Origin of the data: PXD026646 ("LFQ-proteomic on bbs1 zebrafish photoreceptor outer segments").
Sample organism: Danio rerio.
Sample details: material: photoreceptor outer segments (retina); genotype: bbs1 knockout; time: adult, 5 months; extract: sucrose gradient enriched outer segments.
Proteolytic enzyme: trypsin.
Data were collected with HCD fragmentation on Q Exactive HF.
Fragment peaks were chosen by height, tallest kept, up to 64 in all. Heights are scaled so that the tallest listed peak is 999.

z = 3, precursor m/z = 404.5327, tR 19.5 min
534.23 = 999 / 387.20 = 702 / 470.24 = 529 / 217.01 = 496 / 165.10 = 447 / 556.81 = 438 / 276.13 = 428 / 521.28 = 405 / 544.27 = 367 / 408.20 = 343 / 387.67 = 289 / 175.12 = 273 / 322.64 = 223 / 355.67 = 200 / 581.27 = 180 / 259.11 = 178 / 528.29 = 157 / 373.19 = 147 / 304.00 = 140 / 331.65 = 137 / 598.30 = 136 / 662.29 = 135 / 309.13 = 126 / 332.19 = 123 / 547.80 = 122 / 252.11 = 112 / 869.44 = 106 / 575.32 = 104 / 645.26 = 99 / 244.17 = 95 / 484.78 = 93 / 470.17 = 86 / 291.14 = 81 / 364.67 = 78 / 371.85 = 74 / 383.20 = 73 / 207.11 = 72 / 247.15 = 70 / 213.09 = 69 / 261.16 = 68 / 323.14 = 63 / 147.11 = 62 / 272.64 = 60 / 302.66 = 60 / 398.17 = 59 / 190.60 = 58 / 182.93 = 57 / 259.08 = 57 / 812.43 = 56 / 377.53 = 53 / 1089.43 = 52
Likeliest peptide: NHGVIM[+15.9949]PDANK
Match confidence: almost certain, 99%
Elemental formula: C50H82N16O17S
Monoisotopic mass: 1210.5765 Da
Intensity explained: 18%
Backbone bonds with an ion: 8 of 10
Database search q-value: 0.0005
Observed mass: 1210.576 Da
Fragment matches:
534.23 = 999 (none) / 387.20 = 702 (none) / 470.24 = 529 (none) / 217.01 = 496 (none) / 165.10 = 447 (none) / 556.81 = 438 (none) / 276.13 = 428 (none) / 521.28 = 405 (b5) / 544.27 = 367 (y5) / 408.20 = 343 (b4) / 387.67 = 289 (none) / 175.12 = 273 (none) / 322.64 = 223 (none) / 355.67 = 200 (none) / 581.27 = 180 (none) / 259.11 = 178 (none) / 528.29 = 157 (none) / 373.19 = 147 (none) / 304.00 = 140 (none) / 331.65 = 137 (none) / 598.30 = 136 (none) / 662.29 = 135 (none) / 309.13 = 126 (b3) / 332.19 = 123 (y3) / 547.80 = 122 (none) / 252.11 = 112 (b2) / 869.44 = 106 (none) / 575.32 = 104 (none) / 645.26 = 99 (none) / 244.17 = 95 (none) / 484.78 = 93 (none) / 470.17 = 86 (none) / 291.14 = 81 (none) / 364.67 = 78 (none) / 371.85 = 74 (none) / 383.20 = 73 (prec-CH4SO³⁺) / 207.11 = 72 (none) / 247.15 = 70 (none) / 213.09 = 69 (none) / 261.16 = 68 (y2) / 323.14 = 63 (none) / 147.11 = 62 (y1) / 272.64 = 60 (y5²⁺) / 302.66 = 60 (none) / 398.17 = 59 (none) / 190.60 = 58 (none) / 182.93 = 57 (none) / 259.08 = 57 (none) / 812.43 = 56 (none) / 377.53 = 53 (none) / 1089.43 = 52 (none)